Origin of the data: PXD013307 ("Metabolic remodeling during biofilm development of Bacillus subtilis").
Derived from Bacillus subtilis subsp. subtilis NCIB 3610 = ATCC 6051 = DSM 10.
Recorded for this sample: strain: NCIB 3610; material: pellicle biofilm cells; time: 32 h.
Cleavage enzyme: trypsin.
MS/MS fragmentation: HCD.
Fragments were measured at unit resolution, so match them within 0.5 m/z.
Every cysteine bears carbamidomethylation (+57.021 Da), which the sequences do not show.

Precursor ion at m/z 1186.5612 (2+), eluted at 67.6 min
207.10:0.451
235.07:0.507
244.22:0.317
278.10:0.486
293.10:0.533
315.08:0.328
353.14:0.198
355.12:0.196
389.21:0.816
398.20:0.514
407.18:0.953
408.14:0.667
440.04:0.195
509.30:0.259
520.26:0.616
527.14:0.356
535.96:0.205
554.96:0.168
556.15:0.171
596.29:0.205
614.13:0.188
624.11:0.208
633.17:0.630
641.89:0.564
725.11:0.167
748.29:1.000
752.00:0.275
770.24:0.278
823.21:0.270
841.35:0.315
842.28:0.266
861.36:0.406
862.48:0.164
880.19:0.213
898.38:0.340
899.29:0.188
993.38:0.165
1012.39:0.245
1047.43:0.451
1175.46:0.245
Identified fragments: 278.10 (y2 +MK) | 407.18 (y3 +E) | 520.26 (y4 +I) | 633.17 (y5 +L) | 748.29 (y6 +D) | 861.36 (y7 +I) | 1047.43 (y8 +W) | 1175.46 (y9 +Q) | 235.07 (b2 +SF) | 398.20 (b3 +Y) | 527.14 (b4 +E) | 770.24 (b6 +DQ) | 841.35 (b7 +A) | 898.38 (b8 +G) | 509.30 (b4-H2O) | 624.11 (b5-H2O) | 823.21 (b7-H2O) | 880.19 (b8-H2O) | 993.38 (b9-H2O) | 207.10 (a2) | 614.13 (a5) | 862.48 (y7 iso1) | 899.29 (b8 iso1)
Plausible peptides:
  SFYEDQAGIADQWIDLIEMK (0.99)
Modified residues: none; Chemical formula: C107H158N24O35S; Error: +1.5 ppm; Bond coverage: 14 of 19; Taxon: Bacillus subtilis; Neutral mass: 2371.108 Da